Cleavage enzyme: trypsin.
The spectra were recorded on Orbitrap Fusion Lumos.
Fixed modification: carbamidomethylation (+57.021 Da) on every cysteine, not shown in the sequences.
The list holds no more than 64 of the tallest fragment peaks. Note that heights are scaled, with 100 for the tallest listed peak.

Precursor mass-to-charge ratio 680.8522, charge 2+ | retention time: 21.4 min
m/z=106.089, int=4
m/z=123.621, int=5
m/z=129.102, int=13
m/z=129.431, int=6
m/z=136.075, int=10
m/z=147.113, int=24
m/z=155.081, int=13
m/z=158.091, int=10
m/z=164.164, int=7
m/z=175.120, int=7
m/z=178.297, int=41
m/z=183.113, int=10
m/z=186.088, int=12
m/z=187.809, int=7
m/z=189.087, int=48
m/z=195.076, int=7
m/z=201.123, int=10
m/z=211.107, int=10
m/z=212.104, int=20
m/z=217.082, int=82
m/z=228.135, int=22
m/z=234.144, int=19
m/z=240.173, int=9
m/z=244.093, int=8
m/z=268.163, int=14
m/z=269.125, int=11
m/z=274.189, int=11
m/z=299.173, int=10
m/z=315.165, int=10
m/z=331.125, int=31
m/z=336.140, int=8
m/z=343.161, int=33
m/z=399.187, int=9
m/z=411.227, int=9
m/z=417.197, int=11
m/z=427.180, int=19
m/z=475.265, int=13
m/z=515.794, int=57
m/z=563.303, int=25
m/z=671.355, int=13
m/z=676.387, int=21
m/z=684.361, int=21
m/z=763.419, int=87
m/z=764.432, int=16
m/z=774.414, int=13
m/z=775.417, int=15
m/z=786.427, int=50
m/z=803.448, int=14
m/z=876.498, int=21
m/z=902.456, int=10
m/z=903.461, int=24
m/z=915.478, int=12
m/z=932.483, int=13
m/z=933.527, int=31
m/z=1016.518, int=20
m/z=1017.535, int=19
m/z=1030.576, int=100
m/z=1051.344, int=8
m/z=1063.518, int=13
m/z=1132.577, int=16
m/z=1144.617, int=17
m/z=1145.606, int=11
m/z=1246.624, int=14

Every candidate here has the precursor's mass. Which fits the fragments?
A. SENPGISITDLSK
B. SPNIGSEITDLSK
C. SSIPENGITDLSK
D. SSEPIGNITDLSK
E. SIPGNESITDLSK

A
Count of matched b and y ions: 12 for A, 4 for B, 4 for C, 4 for D and 7 for E.

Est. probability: 99%
Peak identities: 147.113 is y1, 234.144 is y2, 563.303 is y5, 676.387 is y6, 763.419 is y7, 876.498 is y8, 933.527 is y9, 1030.576 is y10, 515.794 is y10^2, 1144.617 is y11, 217.082 is b2, 331.125 is b3, 129.102 is y1-18, 189.087 is a2, 155.081 is PG internal, 183.113 is IS-18 internal, 201.123 is IS internal, 212.104 is NP internal, 244.093 is EN internal, 268.163 is PGI internal, 269.125 is NPG internal, 417.197 is SITD internal